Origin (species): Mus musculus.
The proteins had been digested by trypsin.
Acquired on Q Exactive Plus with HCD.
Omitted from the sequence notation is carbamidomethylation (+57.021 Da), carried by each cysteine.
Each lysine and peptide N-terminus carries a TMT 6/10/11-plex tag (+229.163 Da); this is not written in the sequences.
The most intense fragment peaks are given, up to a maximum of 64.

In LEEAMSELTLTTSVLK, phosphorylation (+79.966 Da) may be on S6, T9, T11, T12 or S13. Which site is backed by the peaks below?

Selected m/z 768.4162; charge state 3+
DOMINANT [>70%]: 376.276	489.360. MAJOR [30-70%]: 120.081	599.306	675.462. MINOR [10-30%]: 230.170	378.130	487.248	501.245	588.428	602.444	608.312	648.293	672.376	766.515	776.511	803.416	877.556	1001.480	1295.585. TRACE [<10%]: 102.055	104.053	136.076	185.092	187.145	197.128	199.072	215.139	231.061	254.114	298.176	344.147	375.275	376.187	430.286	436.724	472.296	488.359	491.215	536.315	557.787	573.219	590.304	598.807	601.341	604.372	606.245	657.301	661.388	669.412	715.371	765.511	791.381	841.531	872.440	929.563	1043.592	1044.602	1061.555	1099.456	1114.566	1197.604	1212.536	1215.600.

S6, not T9, is consistent with b7 at 1099.456 and b8 at 1212.536. y6 at 877.556, b7 at 1099.456 and b8 at 1212.536 can be matched with the modification on S6, but not with it on T11. Localization to S6 is in line with y5 at 776.511, y6 at 877.556 and b7 at 1099.456; localization to T12 is not. The modification is assigned to S6: LEEAMS(+79.97)ELTLTTSVLK.

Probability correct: 99%
Ions assigned: 489.36 [y2]; 376.28 [y1]; 675.46 [y4]; 588.43 [y3]; 1001.48 [b7-H3PO4]; 230.17 [cleaved tag]; 776.51 [y5]; 877.56 [y6]; 672.38 [b4]; 1295.59 [b9-H2O]; 803.42 [b5]; 215.14 [LT internal]; 1114.57 [b8-H3PO4]; 1099.46 [b7]; 187.15 [LT-CO internal]; 197.13 [LT-H2O internal]; 872.44 [b6-H3PO4]; 601.34 [b3]; 1212.54 [b8]; 102.06 [Imm-E]; 1215.60 [b9-H3PO4]; 472.30 [b2]; 104.05 [Imm-M]